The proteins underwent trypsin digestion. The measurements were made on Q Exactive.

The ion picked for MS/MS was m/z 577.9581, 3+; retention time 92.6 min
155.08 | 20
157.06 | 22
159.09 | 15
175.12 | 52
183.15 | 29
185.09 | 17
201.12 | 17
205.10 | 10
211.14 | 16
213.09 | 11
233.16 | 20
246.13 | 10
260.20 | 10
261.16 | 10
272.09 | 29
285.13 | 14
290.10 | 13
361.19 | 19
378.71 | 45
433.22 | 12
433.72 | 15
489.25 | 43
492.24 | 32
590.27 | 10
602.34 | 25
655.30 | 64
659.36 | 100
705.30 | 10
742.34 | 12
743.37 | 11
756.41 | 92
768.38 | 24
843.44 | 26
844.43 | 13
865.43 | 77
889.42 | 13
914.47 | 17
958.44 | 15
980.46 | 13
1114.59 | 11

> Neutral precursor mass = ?
It is 1730.852 Da, since (m/z − 1.00728) × 3 gives that value.

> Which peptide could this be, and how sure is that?
FGEFHSLASPGLQWR (99%)

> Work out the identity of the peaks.
155.08 (PG internal), 159.09 (immonium W), 175.12 (y1), 185.09 (SP internal), 201.12 (SL internal), 205.10 (b2), 285.13 (FH internal), 361.19 (y2), 378.71 (y6++), 489.25 (y3), 602.34 (y4), 659.36 (y5), 705.30 (b6), 756.41 (y6), 843.44 (y7), 889.42 (b8), 914.47 (y8), 958.44 (b9-H2O), 1114.59 (y10)